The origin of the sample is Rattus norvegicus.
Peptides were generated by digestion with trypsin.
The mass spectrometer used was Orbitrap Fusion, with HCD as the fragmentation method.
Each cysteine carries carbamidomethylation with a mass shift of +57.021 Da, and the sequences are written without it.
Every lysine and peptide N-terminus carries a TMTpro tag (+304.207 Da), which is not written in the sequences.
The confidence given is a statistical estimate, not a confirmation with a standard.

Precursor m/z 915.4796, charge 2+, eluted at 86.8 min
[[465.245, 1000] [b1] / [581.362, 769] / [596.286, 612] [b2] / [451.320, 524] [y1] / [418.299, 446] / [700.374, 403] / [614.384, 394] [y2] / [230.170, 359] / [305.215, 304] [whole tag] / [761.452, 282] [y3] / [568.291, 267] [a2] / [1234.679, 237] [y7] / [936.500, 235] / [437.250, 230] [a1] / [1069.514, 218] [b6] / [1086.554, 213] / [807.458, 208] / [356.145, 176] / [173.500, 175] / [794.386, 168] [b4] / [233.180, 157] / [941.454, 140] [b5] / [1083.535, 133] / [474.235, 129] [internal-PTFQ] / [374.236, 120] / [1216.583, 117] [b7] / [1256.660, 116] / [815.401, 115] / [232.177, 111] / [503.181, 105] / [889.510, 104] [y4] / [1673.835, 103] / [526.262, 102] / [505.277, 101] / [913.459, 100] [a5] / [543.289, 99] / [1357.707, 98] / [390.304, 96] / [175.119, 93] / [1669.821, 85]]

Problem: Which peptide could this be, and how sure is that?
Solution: CMPTFQFYK
Confidence: 99%

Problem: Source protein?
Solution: Thioredoxin (Txn, P11232), residues 73 to 81; it is shared, with other genes numbering 1.

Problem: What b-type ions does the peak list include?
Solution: b1, b2, b4, b5, b6 and b7.

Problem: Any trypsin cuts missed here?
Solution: There are none.

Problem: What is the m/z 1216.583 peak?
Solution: The annotation at m/z 1216.583 is b7, which stands for the first 7 residues (CMPTFQF), charge 1+.